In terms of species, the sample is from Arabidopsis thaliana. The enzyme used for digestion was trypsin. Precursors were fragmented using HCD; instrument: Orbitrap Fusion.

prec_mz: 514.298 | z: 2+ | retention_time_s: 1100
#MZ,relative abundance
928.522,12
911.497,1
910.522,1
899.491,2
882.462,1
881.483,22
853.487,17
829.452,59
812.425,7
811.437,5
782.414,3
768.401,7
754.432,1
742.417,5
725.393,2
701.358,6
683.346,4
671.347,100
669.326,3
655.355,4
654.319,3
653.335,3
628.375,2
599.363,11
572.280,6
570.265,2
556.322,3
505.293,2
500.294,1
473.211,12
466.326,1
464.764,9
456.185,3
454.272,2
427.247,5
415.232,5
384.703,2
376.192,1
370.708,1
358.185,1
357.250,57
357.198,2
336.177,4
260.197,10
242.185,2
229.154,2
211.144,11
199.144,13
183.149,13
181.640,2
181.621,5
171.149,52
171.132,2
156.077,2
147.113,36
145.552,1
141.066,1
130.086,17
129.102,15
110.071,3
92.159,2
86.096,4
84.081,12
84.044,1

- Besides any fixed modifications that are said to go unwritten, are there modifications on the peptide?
  No modification to report.

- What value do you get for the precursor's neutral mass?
  Mass (neutral) 1026.581 Da, computed as (m/z − 1.00728) × 2.

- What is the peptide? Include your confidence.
  VVSNRDPLK [99%]

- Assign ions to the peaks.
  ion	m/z
y1 +K	147.113
y2 +L	260.197
y3 +P	357.250
y5 +RD	628.375
y6 +N	742.417
y7 +S	829.452
y7^2	415.232
y8 +V	928.522
y8^2	464.764
b2 +VV	199.144
b5 +SNR	556.322
b6 +D	671.347
b6^2	336.177
b7 +P	768.401
b7^2	384.703
b8 +L	881.483
y1-H2O	129.102
y1-NH3	130.086
y2-H2O	242.185
y6-NH3	725.393
y7-H2O	811.437
y7-NH3	812.425
y8-NH3	911.497
b6-H2O	653.335
b6-NH3	654.319
b7-NH3^2	376.192
a2	171.149
a8	853.487
prec-H2O^2	505.293
int(PL-CO)	183.149
int(PL)	211.144
int(SNR)	358.185
int(SNRD)	473.211
imm. K-NH3	84.081
imm. L/I	86.096

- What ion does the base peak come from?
  The annotation at m/z 671.347 is b6, which stands for the first 6 residues (VVSNRD), charge 1+.